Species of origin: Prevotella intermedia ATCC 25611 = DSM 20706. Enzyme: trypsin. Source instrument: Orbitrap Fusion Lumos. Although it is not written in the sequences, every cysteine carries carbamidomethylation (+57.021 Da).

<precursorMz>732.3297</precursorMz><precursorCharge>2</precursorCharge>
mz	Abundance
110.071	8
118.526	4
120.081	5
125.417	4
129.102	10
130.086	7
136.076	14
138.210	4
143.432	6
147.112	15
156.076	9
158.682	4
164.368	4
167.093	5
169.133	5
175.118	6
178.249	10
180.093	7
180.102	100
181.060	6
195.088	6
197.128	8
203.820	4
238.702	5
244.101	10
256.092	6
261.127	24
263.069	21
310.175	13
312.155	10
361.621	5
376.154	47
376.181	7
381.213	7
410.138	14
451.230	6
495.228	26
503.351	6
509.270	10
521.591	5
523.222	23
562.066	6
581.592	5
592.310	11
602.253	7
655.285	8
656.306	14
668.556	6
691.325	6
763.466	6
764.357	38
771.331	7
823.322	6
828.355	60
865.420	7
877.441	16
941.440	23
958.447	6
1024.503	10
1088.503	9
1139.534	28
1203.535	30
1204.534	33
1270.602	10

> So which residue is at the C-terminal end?
K, that is, lysine.

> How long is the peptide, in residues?
Length: 13 residues.

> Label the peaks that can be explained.
immonium F = 120.081, y1-18 = 129.102, y1-17 = 130.086, immonium Y = 136.076, y1 = 147.112, b2-64 = 197.128, b2 = 261.127, y2 = 310.175, b3-64 = 312.155, b3 = 376.154, y3 = 381.213, int M(ox)DF = 410.138, a4 = 495.228, y5 = 509.270, b4 = 523.222, y6-64 = 592.310, y6 = 656.306, y8-64 = 764.357, y7 = 771.331, y8 = 828.355, y9-64 = 877.441, y9 = 941.440, y10-64 = 1024.503, y10 = 1088.503, y11-64 = 1139.534, y11 = 1203.535, y11 M+1 = 1204.534

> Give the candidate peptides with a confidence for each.
IM(ox)DFIGDM(ox)GAAYK (0.99)